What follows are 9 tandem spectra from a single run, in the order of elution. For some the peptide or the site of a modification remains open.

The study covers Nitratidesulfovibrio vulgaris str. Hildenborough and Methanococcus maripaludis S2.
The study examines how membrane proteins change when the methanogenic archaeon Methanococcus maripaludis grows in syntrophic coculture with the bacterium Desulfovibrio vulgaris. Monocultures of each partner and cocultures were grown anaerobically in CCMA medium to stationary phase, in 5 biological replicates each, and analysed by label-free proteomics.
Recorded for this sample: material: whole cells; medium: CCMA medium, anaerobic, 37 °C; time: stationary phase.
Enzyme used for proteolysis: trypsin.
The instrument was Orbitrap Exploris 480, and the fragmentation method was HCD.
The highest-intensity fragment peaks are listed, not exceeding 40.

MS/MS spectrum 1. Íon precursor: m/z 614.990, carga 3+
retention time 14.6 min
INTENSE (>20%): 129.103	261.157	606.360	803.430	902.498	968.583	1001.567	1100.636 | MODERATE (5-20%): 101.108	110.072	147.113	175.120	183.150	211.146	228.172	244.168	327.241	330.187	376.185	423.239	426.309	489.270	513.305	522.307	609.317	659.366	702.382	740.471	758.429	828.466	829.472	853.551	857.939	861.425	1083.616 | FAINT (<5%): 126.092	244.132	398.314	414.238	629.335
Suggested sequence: KAQEEGNSK(ac)AVHVFTR [99%]
Molecular formula: C79H127N25O26
Taxon: Nitratidesulfovibrio vulgaris
Marked peaks: a1 (101.108), imm(H) (110.072), imm(K(ac)-NH3) (126.092), y1 (175.120), y5^2 (330.187), y3 (423.239), y4 (522.307), precursor-NH3^3 (609.317), y11^2 (629.335), y5 (659.366), y6 (758.429), y7 (829.472), y15^2 (857.939)
Looks chimeric with: KVVVTNVIDNK, charge 2, m/z 614.87; its peaks: y1 (147.113), b2 (228.172), y2 (261.157), b3 (327.241), y3 (376.185), b4 (426.309), y4 (489.270), y6 (702.382), b7 (740.471), y7 (803.430), b8 (853.551), y8 (902.498), b9 (968.583), y9 (1001.567), y10 (1100.636)

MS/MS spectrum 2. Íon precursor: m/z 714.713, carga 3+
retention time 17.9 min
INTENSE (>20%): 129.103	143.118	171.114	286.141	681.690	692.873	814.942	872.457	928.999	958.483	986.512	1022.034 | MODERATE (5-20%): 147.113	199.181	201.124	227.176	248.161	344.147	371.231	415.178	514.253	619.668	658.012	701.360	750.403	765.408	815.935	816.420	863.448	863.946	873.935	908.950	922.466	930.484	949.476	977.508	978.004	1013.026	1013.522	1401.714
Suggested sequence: K(ac)GIYFENELEFVKSPATK [45%]
Marked peaks: y1-H2O (129.103), a1 (143.118), y1 (147.113), b3^2 (171.114), y2 (248.161), y17^3 (658.012), b14^2 (863.946), y17-H2O^2 (977.508), y17-NH3^2 (978.004), y17^2 (986.512)

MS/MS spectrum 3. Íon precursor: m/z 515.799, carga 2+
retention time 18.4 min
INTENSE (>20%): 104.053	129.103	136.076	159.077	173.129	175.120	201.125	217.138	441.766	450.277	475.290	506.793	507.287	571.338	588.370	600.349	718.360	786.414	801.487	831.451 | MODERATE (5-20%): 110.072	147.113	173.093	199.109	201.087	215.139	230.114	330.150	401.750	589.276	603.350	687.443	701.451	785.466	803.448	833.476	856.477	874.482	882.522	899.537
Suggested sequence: MPTISGLRR [85%]
Molecular formula: C43H79N15O12S
Taxon: Nitratidesulfovibrio vulgaris
Marked peaks: imm(M) (104.053), y1 (175.120), b3 (330.150), y7^2 (401.750), y8-NH3^2 (441.766), y8^2 (450.277), precursor-H2O^2 (506.793), precursor-NH3^2 (507.287), y5-NH3 (571.338), y6 (701.451), y7-NH3 (785.466), b8 (856.477), y8-NH3 (882.522)

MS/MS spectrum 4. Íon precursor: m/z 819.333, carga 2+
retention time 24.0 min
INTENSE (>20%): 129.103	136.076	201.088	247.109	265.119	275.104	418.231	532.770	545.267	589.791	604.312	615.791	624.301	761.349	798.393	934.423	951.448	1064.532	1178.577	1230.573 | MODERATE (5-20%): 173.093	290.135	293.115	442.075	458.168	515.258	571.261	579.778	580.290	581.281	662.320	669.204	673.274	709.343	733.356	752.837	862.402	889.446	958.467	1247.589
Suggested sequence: no confident match

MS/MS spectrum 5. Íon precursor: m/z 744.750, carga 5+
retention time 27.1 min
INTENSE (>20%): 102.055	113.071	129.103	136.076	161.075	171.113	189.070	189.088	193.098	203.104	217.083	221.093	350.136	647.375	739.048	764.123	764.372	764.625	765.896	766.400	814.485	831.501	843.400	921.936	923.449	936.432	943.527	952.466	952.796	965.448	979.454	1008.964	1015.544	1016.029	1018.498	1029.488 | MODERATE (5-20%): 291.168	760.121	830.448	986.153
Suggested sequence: no peptide assigned

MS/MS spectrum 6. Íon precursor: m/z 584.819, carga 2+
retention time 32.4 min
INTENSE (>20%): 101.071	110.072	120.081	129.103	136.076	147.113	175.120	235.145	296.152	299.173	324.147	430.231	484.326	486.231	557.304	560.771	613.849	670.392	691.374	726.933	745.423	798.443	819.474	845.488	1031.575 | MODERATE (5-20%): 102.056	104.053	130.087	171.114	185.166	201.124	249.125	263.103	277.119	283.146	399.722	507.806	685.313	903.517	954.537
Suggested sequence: unidentified

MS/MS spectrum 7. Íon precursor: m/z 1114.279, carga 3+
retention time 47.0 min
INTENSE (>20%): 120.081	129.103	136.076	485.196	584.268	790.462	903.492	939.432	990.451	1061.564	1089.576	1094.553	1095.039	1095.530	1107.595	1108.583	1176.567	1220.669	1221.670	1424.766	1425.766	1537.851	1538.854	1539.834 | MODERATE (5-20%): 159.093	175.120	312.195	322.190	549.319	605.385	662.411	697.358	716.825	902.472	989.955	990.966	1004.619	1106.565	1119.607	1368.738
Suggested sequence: unidentified

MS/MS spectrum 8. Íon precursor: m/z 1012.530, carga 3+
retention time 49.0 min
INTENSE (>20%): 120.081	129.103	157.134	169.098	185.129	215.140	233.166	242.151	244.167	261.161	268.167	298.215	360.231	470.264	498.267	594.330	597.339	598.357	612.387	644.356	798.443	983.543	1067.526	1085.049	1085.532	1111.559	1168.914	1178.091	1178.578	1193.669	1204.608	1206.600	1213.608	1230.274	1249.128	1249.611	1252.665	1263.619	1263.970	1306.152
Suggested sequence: unassigned

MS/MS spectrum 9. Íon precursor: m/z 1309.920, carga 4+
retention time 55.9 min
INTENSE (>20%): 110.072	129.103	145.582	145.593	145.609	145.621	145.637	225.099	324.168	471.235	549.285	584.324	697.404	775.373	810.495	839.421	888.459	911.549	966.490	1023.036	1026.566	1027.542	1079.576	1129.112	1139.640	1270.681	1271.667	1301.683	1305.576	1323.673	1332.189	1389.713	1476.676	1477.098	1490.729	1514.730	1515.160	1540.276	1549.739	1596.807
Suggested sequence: unknown